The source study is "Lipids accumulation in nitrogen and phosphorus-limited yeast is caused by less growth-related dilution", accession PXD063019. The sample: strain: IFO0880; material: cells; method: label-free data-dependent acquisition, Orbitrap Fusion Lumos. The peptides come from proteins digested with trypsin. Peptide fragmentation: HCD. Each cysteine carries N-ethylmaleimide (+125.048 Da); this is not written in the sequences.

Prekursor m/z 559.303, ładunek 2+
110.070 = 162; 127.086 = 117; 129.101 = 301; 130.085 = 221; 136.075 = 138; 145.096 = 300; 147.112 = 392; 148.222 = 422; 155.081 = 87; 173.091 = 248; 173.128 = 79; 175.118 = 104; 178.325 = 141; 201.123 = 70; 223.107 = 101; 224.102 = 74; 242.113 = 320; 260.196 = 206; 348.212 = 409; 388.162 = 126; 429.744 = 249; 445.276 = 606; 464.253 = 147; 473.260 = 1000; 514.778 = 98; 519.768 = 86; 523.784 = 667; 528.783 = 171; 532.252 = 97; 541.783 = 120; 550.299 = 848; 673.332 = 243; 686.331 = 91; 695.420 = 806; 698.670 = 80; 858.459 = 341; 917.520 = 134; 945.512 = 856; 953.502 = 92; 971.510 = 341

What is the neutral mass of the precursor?
1116.591 Da, the result of (m/z minus 1.00728) times 2.

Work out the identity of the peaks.
110.070 -> imm H, 129.101 -> y1-H2O, 130.085 -> y1-NH3, 136.075 -> imm Y, 145.096 -> a2, 147.112 -> y1, 155.081 -> b2-H2O, 173.091 -> b2, 242.113 -> b3-H2O, 260.196 -> y2, 348.212 -> y6++, 388.162 -> int SYH, 429.744 -> y7++, 445.276 -> y4, 464.253 -> y8-H2O++, 473.260 -> y8++, 514.778 -> y9-H2O++, 523.784 -> y9++, 550.299 -> prec-H2O++, 673.332 -> b6, 695.420 -> y6, 945.512 -> y8

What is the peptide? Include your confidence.
ATSYHLGQLK
Chance of being right: 99%

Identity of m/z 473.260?
m/z 473.260 represents y8++, namely the last 8 residues (SYHLGQLK), charge 2+.

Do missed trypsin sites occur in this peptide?
Missed cleavages: none.

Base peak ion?
Identity of m/z 473.260: y8++ - the last 8 residues (SYHLGQLK), charge 2+.